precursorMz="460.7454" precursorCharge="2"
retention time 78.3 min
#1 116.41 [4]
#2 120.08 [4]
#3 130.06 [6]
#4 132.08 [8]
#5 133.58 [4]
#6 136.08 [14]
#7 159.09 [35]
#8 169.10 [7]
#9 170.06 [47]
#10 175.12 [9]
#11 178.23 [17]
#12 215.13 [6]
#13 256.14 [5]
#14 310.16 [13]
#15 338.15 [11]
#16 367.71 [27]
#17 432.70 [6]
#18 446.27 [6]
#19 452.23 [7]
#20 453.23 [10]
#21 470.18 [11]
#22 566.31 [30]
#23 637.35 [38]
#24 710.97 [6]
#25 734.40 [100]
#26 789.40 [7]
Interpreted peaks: 120.08 [imm(F)]; 159.09 [imm(W)]; 169.10 [internal PA]; 175.12 [y1+]; 256.14 [a2+]; 367.71 [y6++]; 452.23 [prec-NH3++]; 453.23 [y3+]; 566.31 [y4+]; 637.35 [y5+]; 734.40 [y6+]
Best hit: WPAIFMR
Reliability: almost certain
Modifications: none
Formula: C45H65N11O8S
Theoretical neutral mass: 919.4738 Da
Precursor error: +2.6 ppm
Explained intensity: 62%
Precursor neutral mass: 919.476 Da
Stretches of unproven order: F5-M6

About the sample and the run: Proteins were proteolysed with trypsin. Mass spectrometer: Orbitrap Fusion Lumos. Fragmentation method: HCD.